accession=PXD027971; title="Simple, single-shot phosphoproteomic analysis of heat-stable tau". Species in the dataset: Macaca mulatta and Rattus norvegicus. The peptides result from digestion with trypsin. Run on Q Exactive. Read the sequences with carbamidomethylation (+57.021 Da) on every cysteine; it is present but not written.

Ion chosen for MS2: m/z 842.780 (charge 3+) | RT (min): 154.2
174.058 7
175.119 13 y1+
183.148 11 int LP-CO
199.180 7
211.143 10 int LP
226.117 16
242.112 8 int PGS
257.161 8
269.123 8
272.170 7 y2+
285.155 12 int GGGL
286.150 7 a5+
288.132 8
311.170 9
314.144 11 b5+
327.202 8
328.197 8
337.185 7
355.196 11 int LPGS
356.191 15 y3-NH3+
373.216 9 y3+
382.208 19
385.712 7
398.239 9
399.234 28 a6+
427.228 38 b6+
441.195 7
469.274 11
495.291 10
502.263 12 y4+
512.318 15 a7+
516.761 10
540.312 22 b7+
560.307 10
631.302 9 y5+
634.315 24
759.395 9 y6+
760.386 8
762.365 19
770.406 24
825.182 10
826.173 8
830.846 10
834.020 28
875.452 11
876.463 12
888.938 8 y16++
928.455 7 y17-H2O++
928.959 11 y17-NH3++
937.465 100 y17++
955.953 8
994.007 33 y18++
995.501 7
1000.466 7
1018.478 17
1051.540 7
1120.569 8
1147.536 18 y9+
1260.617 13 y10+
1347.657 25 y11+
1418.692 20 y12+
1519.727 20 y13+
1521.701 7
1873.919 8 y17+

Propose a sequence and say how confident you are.
AAGGGLILPGSLTASLECVKEETPR
Confidence: confident

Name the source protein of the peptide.
APC membrane recruitment protein 2 (AMER2, F7HQM9, Macaca mulatta), residues 217 to 241.

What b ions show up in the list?
b5, b6 and b7.

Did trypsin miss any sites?
Yes, 1: after K20.